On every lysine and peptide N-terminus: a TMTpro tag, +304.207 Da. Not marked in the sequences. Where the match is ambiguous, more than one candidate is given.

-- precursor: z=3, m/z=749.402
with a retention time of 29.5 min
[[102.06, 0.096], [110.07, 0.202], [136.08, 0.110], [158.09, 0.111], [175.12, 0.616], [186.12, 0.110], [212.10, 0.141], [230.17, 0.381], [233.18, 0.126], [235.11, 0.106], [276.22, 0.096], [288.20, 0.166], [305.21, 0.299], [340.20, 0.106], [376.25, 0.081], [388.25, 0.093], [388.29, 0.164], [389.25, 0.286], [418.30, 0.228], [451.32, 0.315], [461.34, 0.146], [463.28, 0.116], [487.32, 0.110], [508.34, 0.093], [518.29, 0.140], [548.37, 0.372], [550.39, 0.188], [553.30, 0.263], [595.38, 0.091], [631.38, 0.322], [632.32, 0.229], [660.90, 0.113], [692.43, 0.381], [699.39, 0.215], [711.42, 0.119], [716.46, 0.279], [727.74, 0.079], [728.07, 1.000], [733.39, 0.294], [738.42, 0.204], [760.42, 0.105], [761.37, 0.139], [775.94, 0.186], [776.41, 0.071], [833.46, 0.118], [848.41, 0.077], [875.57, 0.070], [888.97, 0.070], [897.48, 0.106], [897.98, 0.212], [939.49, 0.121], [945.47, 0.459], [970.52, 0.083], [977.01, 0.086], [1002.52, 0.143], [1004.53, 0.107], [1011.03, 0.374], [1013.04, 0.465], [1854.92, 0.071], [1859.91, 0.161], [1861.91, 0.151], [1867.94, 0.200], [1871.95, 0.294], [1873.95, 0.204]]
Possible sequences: {"M(ox)EDETQKELETLR": 0.99}
PTMs: oxidation on M1 | Chemical formula: C82[13C]14H162N20[15N]4O34S | Monoisotopic mass: 2245.1757 Da | Share of listed intensity explained: 37% | Stretches of unproven order: Q6-K7
Fragment assignments:
102.06	imm E
158.09	y1-NH3
175.12	y1
186.12	y3-H2O++
288.20	y2
305.21	whole tag
389.25	y3
518.29	y4
553.30	a2
631.38	y5
632.32	b3-CH4SO
660.90	y8++
711.42	y9++
728.07	p-CH4SO+++
760.42	y6
761.37	b4-CH4SO
775.94	y10++
833.46	y11++
888.97	y12-H2O++
897.98	y12++

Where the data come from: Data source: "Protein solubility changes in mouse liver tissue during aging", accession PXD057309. The sample material stems from Mus musculus. Conditions of this sample: run type: fraction series; material: liver; fraction: 15. Digestion enzyme: trypsin. Setup: Orbitrap Exploris 480, HCD.